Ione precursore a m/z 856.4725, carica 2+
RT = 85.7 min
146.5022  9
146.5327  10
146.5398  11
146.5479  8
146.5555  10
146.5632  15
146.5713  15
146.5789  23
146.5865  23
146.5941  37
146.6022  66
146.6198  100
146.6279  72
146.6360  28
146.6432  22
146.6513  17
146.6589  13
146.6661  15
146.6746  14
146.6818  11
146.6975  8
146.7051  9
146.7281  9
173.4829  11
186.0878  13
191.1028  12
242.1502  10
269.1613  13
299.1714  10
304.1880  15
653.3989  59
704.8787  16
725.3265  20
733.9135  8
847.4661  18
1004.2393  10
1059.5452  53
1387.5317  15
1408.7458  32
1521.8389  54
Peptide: GQIQLISAGNNQAILTA
P(correct): 0.90
Modified residues: none
Formula: C73H126N22O25
Theoretical neutral mass: 1710.9264 Da
Precursor mass error: +2.3 ppm
Matched intensity: 29%
Backbone bonds with an ion: 5 of 16
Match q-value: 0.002
Organism: Homo sapiens
Residues the ladder does not order: G1-Q2, Q4-I6, S7-I14, T16-A17
Labelled peaks: 186.0878 = b(2); 191.1028 = y(2); 299.1714 = b(3); 304.1880 = y(3); 653.3989 = b(6); 847.4661 = precursor-H2O^2+; 1059.5452 = y(11); 1408.7458 = b(14); 1521.8389 = b(15)

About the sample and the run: The origin of the sample is Homo sapiens. Recorded for this sample: run type: fraction series; strain: SK-N-MC expressing HLA-A*02:01; material: cells; health: Ewing sarcoma; treatment: untreated; extract: HLA class I peptides (bb7.2 immunoprecipitation); fraction: 3. Digestion: none; peptides measured without protease treatment. Which instrument? Orbitrap Fusion.